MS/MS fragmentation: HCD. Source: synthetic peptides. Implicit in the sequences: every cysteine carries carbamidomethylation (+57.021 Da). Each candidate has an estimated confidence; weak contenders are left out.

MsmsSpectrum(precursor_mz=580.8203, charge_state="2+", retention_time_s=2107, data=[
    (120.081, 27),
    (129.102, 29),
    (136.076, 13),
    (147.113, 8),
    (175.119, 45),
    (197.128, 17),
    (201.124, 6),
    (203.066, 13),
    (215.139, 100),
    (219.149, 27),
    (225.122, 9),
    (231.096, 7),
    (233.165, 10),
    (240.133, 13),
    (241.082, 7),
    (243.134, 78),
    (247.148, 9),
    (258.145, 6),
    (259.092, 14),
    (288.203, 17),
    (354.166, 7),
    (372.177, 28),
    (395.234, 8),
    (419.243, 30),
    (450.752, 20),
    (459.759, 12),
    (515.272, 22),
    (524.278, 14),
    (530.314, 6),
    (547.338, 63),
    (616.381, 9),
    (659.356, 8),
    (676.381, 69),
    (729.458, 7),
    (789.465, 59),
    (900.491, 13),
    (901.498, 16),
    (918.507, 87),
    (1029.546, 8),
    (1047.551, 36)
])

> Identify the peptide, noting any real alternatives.
LEELEKMLR (99%)

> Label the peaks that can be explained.
* 175.119 = y1 +R
* 288.203 = y2 +L
* 419.243 = y3 +M
* 547.338 = y4 +K
* 676.381 = y5 +E
* 789.465 = y6 +L
* 395.234 = y6^2+
* 918.507 = y7 +E
* 459.759 = y7^2+
* 1047.551 = y8 +E
* 524.278 = y8^2+
* 243.134 = b2 +LE
* 372.177 = b3 +E
* 530.314 = y4-NH3
* 659.356 = y5-NH3
* 900.491 = y7-H2O
* 450.752 = y7-H2O^2+
* 1029.546 = y8-H2O
* 515.272 = y8-H2O^2+
* 225.122 = b2-H2O
* 354.166 = b3-H2O
* 215.139 = a2
* 231.096 = internal-EE-CO
* 240.133 = internal-EK-H2O
* 241.082 = internal-EE-H2O
* 258.145 = internal-EK
* 259.092 = internal-EE